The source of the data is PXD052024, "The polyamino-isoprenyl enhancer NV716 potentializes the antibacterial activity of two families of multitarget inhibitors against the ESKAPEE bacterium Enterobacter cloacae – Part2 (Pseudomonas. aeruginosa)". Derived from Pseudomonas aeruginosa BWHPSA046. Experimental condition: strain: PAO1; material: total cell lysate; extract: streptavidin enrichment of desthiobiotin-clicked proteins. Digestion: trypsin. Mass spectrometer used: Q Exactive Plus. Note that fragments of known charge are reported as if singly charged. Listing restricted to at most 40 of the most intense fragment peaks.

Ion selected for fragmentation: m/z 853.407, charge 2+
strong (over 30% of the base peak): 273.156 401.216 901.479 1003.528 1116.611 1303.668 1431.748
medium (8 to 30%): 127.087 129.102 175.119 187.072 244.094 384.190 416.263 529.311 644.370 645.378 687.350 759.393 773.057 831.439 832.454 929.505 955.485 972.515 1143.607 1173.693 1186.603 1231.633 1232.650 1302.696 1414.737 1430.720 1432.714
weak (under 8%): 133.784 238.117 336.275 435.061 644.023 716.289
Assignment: GEGEFDVATIDK[Carbamyl]PER
Match probability: 50%
Measured neutral mass: 1704.799 Da
Peak labels: 175.119: y1, 401.216: y3, 687.350: y5, 901.479: y7, 972.515: y8, 1186.603: y10, 187.072: b2, 244.094: b3, 384.190: y3-NH3, 955.485: y8-NH3, 716.289: b7-H2O